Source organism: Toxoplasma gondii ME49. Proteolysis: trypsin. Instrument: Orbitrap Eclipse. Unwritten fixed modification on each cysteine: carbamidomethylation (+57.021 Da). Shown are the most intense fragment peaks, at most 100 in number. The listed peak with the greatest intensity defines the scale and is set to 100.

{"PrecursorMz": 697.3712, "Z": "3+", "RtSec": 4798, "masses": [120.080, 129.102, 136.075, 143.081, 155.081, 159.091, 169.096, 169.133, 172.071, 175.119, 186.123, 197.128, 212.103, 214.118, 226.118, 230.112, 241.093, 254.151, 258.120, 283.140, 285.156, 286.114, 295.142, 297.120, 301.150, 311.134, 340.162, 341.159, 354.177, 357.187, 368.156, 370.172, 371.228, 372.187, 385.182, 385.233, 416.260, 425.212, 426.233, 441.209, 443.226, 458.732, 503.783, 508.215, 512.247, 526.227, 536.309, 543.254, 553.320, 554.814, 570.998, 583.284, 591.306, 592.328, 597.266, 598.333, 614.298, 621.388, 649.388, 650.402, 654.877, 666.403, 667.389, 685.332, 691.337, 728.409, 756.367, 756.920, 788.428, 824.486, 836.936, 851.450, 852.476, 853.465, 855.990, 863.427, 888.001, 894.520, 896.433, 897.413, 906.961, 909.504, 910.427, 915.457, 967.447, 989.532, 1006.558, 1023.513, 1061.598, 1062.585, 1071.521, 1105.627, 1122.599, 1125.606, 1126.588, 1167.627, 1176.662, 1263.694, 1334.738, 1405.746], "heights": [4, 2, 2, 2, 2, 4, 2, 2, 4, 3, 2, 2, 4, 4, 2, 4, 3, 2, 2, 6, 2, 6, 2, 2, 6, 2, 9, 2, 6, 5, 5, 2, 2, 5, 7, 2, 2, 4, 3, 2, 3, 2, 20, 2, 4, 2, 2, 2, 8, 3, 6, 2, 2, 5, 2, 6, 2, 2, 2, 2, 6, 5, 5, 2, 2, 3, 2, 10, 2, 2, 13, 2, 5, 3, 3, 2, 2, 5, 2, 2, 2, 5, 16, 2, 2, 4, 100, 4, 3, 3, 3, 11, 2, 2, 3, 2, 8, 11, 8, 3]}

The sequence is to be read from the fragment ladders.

Neutral precursor mass: 2089.092 Da, from m/z 697.3712 at charge 3+.

For the y series, read from the C-terminus and start from water plus a proton (19.018):
y1 175.119: +156.101 = R
y3 416.260: +241.141 = a gap, perhaps L/I + Q
y4 553.320: +137.060 = H
y5 666.403: +113.083 = L/I
y6 852.476: +186.073 = W
y7 909.504: +57.028 = G
y8 1006.558: +97.054 = P
y9 1105.627: +99.069 = V
y10 1176.662: +71.035 = A
y11 1263.694: +87.032 = S
y12 1334.738: +71.044 = A
MH+ exceeds the last y ion by 755.36, corresponding to a gap, not read here

The b series goes from the N-terminus, and its starting value is a proton (1.007):
b? 172.071: +171.064 = a gap, perhaps G + N
b? 286.114: +114.043 = N
b? 385.182: +99.068 = V
b? 543.254: +158.072 = a gap, perhaps A + S, or G + T
b? 685.332: +142.078 = tentatively A + A
b? 756.367: +71.035 = A

These singly charged ions give only part of the sequence: (171.064 Da)NV(158.072 Da)(142.078 Da)AASAVPGWLH(241.141 Da)R. Each L may be isoleucine.

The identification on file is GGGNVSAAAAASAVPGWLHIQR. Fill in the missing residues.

GGG weighs 171.064, for the gap of 171.064.
SA weighs 158.069, for the gap of 158.072.
AA weighs 142.074, for the gap of 142.078.
IQ weighs 241.143, for the gap of 241.141.
The whole peptide comes to 2089.082 Da, against 2089.092 measured.

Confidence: secure
Ions assigned: 175.119 y1 | 416.260 y3 | 553.320 y4 | 666.403 y5 | 852.476 y6 | 909.504 y7 | 1006.558 y8 | 503.783 y8(2+) | 1105.627 y9 | 1176.662 y10 | 1263.694 y11 | 1334.738 y12 | 853.465 y17(2+) | 172.071 b3 | 286.114 b4 | 385.182 b5 | 543.254 b7 | 685.332 b9 | 756.367 b10 | 989.532 y8-NH3 | 368.156 b5-NH3 | 526.227 b7-NH3 | 597.266 b8-NH3 | 896.433 b12-H2O | 897.413 b12-NH3 | 967.447 b13-H2O | 258.120 a4 | 357.187 a5 | 143.081 int. AA | 155.081 int. PG | 169.133 int. VP-CO | 186.123 int. NV-CO | 197.128 int. VP | 212.103 int. SAA-H2O | 214.118 int. NV | 230.112 int. SAA | 254.151 int. VPG | 283.140 int. NVS-H2O | 285.156 int. AAAA | 301.150 int. NVS | 341.159 int. PGW | 372.187 int. NVSA | 591.306 int. PGWLH | 159.091 immonium W